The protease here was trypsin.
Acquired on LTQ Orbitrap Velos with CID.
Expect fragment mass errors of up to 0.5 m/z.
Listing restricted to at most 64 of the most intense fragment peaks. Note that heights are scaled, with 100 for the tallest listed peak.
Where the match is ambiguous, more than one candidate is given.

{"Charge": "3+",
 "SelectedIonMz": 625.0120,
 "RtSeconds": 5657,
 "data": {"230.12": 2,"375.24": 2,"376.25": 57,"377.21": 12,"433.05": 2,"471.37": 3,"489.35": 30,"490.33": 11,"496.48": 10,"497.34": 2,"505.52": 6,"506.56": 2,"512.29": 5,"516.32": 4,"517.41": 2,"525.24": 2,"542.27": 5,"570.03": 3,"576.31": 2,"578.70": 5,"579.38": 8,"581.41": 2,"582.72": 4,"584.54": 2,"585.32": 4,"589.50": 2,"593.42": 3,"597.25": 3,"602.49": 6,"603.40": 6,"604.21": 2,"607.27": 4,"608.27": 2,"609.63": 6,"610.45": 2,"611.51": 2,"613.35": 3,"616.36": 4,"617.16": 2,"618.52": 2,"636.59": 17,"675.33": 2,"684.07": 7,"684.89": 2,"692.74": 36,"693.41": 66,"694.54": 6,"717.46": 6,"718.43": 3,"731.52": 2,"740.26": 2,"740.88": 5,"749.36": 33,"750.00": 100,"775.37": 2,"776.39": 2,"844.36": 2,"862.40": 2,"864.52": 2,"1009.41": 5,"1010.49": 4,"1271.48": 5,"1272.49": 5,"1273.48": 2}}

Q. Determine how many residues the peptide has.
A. It contains 13 residues.

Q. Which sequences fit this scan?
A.
* [TMT6plex]-QGTSGDSFFDLLK[TMT6plex] 0.99

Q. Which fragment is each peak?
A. [(376.25, "y1"), (377.21, "y1+i"), (471.37, "y2-18"), (489.35, "y2"), (490.33, "y2+i"), (496.48, "b8-18^2"), (505.52, "b8^2"), (516.32, "b3"), (578.70, "b9^2"), (602.49, "y3"), (603.40, "b4"), (604.21, "b4+i"), (607.27, "y8^2"), (636.59, "b10^2"), (692.74, "b11^2"), (717.46, "y4"), (718.43, "y4+i"), (749.36, "b12^2"), (775.37, "b6"), (862.40, "b7"), (864.52, "y5"), (1009.41, "b8"), (1271.48, "b10"), (1272.49, "b10+i")]

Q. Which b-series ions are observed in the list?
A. b3, b4, b6, b7, b8, b9, b10, b11 and b12.